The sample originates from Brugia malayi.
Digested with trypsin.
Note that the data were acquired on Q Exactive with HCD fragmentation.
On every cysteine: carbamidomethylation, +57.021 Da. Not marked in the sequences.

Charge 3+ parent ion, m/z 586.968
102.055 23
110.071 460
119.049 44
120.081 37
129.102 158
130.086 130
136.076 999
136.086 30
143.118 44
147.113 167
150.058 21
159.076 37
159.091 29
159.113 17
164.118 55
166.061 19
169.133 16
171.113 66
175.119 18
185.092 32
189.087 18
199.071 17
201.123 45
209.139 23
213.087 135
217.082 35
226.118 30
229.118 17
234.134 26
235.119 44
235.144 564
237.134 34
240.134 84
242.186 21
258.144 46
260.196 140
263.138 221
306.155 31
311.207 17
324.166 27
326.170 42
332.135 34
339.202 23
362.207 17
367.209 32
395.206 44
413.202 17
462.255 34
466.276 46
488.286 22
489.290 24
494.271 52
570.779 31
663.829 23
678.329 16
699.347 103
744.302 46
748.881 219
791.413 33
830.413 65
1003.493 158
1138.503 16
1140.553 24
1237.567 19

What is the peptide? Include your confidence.
VYVASVHPDLSESDLK
Estimated probability: 99%

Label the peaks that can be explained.
Imm-Y 136.08; a(2) 235.14; Imm-H 110.07; b(2) 263.14; y(14)++ 748.88; y(1) 147.11; y(9) 1003.49; y(1)-H2O 129.10; y(2) 260.20; int(PD) 213.09; y(1)-NH3 130.09; y(13)++ 699.35; int(VAS-H2O) 240.13; int(VA) 171.11; y(15)++ 830.41; int(VAS) 258.14; int(LS) 201.12; int(HP) 235.12; int(ASVH) 395.21; int(VA-CO) 143.12; int(PDL) 326.17; int(AS) 159.08; int(SE) 217.08; y(4) 462.26; int(VH) 237.13; y(7) 791.41; int(PD-CO) 185.09; int(SVH-H2O) 306.16; y(10)++ 570.78; int(SVH) 324.17; y(10) 1140.55; y(12)++ 663.83; Imm-E 102.06; int(VH-CO) 209.14; y(2)-H2O 242.19; int(SE-CO) 189.09; b(3) 362.21; int(SE-H2O) 199.07; int(DL) 229.12; int(PDLS) 413.20; y(6) 678.33